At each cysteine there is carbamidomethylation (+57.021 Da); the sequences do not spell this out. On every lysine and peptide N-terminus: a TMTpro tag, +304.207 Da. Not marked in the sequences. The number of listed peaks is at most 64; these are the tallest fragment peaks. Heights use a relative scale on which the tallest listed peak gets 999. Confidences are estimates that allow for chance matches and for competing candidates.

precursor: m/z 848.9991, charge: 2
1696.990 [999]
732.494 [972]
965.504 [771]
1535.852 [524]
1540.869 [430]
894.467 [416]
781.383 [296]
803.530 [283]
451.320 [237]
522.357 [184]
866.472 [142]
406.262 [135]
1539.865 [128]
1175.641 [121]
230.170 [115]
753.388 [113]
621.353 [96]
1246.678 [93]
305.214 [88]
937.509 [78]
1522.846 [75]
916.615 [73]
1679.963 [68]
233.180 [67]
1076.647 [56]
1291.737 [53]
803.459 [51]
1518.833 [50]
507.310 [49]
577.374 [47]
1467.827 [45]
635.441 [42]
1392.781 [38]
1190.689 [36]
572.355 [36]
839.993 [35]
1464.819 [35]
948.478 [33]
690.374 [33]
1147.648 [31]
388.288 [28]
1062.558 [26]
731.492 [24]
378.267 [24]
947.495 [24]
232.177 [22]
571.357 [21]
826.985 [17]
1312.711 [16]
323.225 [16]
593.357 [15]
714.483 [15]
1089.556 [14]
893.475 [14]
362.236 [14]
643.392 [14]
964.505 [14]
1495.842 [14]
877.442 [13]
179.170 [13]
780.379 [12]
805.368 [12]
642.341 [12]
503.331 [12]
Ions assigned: y1 +K (451.320) | y2 +A (522.357) | y3 +L (635.441) | y4 +P (732.494) | y5 +A (803.530) | y6 +L (916.615) | y7 +C (1076.647) | y8 +N (1190.689) | y9 +T (1291.737) | b1 +T (406.262) | b2 +T (507.310) | b3 +N (621.353) | b4 +C (781.383) | b5 +L (894.467) | b6 +A (965.504) | b7 +P (1062.558) | b8 +L (1175.641) | b9 +A (1246.678) | y4-H2O (714.483) | b5-NH3 (877.442) | b6-H2O (947.495) | b6-NH3 (948.478) | a1 (378.267) | a3 (593.357) | a4 (753.388) | a5 (866.472) | a6 (937.509) | a8 (1147.648) | parent-H2O 2+ (839.993) | parent (1696.990) | tag ion (305.214)
Putative IDs:
- TTNCLAPLAK: 0.99
Mods: only the fixed ones
Elemental formula: C62[13C]14H131N15[15N]4O21S
Calculated mass: 1695.9839 Da
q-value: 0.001
Specificity: one end was not made by the enzyme
Stretches of unproven order: none

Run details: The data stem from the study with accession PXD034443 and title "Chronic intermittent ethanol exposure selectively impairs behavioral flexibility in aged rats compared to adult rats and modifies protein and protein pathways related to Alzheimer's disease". The sample was obtained from Rattus norvegicus. Digestion of the proteins employed trypsin. These spectra were measured on Q Exactive HF.